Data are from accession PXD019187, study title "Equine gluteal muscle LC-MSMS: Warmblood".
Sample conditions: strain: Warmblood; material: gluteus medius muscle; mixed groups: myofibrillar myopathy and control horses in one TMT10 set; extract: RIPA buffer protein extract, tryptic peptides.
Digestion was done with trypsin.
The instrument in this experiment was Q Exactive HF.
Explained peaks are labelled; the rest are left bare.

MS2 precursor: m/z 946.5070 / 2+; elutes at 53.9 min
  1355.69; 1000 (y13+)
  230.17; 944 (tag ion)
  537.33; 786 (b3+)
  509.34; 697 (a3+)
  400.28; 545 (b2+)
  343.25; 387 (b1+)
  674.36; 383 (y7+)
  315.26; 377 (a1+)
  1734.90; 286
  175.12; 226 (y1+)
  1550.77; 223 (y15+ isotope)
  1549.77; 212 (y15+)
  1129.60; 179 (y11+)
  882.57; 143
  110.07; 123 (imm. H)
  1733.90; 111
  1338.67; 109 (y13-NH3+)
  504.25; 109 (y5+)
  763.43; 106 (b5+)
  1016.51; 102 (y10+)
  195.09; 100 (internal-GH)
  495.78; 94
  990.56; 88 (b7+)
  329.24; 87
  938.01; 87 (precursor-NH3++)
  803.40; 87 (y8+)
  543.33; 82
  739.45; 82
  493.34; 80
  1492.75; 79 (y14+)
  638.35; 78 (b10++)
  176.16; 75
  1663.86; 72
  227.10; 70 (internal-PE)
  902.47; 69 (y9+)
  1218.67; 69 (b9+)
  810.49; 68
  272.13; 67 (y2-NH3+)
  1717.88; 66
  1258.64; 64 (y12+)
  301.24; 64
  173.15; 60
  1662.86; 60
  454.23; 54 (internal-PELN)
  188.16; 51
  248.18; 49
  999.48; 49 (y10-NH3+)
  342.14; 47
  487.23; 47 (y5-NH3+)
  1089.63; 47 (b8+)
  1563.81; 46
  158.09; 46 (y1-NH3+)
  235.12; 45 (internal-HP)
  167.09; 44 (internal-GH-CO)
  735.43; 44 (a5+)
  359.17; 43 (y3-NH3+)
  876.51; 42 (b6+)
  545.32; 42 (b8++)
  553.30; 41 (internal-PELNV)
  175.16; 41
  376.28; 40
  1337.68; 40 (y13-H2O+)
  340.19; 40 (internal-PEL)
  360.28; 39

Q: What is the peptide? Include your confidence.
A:
  [TMT6plex]-IGHPELNVEGIGASNR, confident